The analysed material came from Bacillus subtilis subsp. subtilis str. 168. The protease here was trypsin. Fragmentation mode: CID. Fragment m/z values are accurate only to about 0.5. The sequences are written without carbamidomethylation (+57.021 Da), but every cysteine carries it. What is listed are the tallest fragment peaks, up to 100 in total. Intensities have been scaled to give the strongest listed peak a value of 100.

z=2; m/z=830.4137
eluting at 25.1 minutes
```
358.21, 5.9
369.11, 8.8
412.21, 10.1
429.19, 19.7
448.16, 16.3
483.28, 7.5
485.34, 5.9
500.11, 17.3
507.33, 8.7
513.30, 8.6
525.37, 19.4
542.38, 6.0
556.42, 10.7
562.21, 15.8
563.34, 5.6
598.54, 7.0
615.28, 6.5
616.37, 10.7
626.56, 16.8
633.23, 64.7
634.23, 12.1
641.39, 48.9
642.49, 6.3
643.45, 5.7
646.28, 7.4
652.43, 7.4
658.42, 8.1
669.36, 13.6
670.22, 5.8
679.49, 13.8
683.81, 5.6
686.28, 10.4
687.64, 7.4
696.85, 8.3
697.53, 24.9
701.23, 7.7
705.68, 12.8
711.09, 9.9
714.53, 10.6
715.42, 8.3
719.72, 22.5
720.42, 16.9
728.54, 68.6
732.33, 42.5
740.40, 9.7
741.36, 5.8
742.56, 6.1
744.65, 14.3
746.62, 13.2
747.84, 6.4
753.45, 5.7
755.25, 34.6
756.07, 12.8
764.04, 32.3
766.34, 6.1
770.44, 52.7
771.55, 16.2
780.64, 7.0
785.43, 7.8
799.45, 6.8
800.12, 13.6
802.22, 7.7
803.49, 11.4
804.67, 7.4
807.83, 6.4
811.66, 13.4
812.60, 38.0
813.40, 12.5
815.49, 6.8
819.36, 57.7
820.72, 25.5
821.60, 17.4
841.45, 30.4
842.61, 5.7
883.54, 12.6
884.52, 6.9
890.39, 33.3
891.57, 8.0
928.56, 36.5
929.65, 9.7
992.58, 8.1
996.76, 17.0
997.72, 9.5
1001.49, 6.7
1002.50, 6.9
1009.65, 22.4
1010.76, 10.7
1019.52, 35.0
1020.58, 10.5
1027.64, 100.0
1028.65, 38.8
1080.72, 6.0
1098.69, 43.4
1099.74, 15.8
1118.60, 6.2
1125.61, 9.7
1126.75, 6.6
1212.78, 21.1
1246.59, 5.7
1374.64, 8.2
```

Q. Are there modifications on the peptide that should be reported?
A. Modifications to report: none.

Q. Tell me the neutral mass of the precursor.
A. The m/z less the proton mass (1.00728), all multiplied by 2, is 1658.813 Da.

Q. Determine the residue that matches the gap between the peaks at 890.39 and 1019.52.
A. The observed gap, 129.13, agrees with the residue mass of glutamate (E), 129.04.

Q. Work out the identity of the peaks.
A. y4 = 448.16, y5 +N = 562.21, y6 +A = 633.23, y7 +V = 732.33, y8 +S = 819.36, y9 +A = 890.39, y10 +E = 1019.52, y11 +V = 1118.60, y12 +Q = 1246.59, y13 +K = 1374.64, y14^2+ +I = 744.65, b5 = 542.38, b6 +V = 641.39, b7 +E = 770.44, b8 +A = 841.45, b9 +S = 928.56, b10 +V = 1027.64, b11 +A = 1098.69, b12 +N = 1212.78, b14^2+ +NE = 728.54, b15^2+ +A = 764.04, y6-18 = 615.28, y10-18 = 1001.49, y10-17 = 1002.50, b5-17 = 525.37, b7-17 = 753.45, b10-18 = 1009.65, b11-18 = 1080.72, a7 = 742.56, y5 isotope = 563.34, y6 isotope = 634.23, b6 isotope = 642.49, b7 isotope = 771.55, b8 isotope = 842.61, y9 isotope = 891.57, b9 isotope = 929.65, b10-18 isotope = 1010.76, y10 isotope = 1020.58, b10 isotope = 1028.65, b11 isotope = 1099.74

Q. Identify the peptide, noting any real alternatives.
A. TAIKQVEASVANNEAD, probability 99%